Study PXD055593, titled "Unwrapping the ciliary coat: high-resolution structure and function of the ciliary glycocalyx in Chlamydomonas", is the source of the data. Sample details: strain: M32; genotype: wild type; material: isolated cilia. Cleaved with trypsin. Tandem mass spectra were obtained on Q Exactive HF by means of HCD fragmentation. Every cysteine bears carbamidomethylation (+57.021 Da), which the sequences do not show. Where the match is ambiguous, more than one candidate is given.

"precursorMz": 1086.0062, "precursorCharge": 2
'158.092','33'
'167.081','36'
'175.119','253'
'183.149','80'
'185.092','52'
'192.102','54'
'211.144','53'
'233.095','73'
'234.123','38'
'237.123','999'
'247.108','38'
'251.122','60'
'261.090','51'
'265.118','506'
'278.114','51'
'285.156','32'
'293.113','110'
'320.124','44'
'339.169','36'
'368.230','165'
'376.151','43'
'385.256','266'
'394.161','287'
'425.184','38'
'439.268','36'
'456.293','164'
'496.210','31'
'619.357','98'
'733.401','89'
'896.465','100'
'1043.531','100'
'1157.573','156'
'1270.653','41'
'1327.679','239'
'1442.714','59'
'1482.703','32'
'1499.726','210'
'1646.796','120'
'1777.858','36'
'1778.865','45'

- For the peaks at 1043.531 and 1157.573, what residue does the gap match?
  gap=114.042; residue=asparagine (N); residue mass=114.043

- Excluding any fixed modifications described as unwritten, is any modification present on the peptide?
  No, there is none to report.

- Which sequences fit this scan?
  TYEMFGDGLNFYNYAPIR
Match confidence: very strong, 99%

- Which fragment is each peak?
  {"y1-NH3+": 158.092, "y1+": 175.119, "internal PI-CO": 183.149, "internal PI": 211.144, "internal EM-CO": 233.095, "a2+": 237.123, "b2-H2O+": 247.108, "internal EM": 261.090, "b2+": 265.118, "internal YN": 278.114, "internal GLN": 285.156, "internal YE": 293.113, "internal FGD": 320.124, "y3-NH3+": 368.230, "b3-H2O+": 376.151, "y3+": 385.256, "b3+": 394.161, "internal NFY": 425.184, "y4-NH3+": 439.268, "y4+": 456.293, "y5+": 619.357, "y6+": 733.401, "y7+": 896.465, "y8+": 1043.531, "y9+": 1157.573, "y10+": 1270.653, "y11+": 1327.679, "y12+": 1442.714, "y13-NH3+": 1482.703, "y13+": 1499.726, "y14+": 1646.796}

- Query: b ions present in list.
  b2 and b3.

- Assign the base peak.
  The peak at m/z 237.123 belongs to a2+, i.e. the first 2 residues (TY), charge 1+, minus CO.

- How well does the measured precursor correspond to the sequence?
  m/z (calc) = 1085.9988; error = +6.8 ppm.

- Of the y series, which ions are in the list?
  y1, y3, y4, y5, y6, y7, y8, y9, y10, y11, y12, y13 and y14.